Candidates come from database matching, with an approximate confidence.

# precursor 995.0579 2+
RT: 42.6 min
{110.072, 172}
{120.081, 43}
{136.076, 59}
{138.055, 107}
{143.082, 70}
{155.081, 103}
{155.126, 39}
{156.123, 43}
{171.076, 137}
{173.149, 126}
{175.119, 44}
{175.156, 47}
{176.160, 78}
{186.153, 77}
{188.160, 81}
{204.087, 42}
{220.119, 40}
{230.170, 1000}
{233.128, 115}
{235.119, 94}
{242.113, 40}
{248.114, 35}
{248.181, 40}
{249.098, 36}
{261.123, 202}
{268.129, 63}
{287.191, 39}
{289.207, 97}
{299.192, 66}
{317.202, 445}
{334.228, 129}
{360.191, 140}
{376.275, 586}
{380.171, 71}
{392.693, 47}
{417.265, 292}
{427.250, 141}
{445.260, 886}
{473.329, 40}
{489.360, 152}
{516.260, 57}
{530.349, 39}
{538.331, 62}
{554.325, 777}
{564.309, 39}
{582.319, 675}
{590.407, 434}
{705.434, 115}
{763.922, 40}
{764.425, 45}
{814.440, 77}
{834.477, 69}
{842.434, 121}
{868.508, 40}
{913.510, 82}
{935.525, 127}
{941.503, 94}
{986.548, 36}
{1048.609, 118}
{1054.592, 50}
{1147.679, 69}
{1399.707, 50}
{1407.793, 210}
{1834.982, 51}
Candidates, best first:
1. [TMT6plex]-SQHPYVLTEDTLK[TMT6plex], confident
PTMs: a TMT 6/10/11-plex tag on the N-terminus and a TMT 6/10/11-plex tag on K13
Molecular formula: C84[13C]8H147N19[15N]2O27
Precursor mass error: +1.4 ppm
Protein match: Collagen alpha-3(VI) chain (COL6A3, P12111)
Residues: 1919-1931
Measured neutral mass: 1988.101 Da
Residues whose order the peaks leave open: P4-Y5
Explained peaks:
ion	m/z
y1	376.275
y2	489.360
y3	590.407
y4	705.434
y5	834.477
y6	935.525
y7	1048.609
y8	1147.679
y10	1407.793
b1	317.202
b2	445.260
b3	582.319
b5	842.434
b6	941.503
b7	1054.592
b10	1399.707
y11-H2O(2+)	763.922
b2-H2O	427.250
b3-H2O	564.309
a1	289.207
a2	417.265
a3	554.325
a5	814.440
a6	913.510
p-NH3(2+)	986.548
internal-PY-CO	233.128
internal-HP	235.119
internal-PY	261.123
internal-PYV	360.191
imm. H	110.072
imm. Y	136.076
cleaved tag	230.170
y11-H2O(2+) 13C	764.425

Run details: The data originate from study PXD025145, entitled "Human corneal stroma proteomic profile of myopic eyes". Origin (species): Homo sapiens. Sample conditions: run type: fraction series; material: corneal stroma tissue (surgical lenticule); clinical group: myopia; tmt channels: low myopia (3 pools) and high myopia (3 pools); fraction: fraction 5. Protease for the digest: trypsin. Peptides were fragmented with HCD and the spectra were recorded on Q Exactive.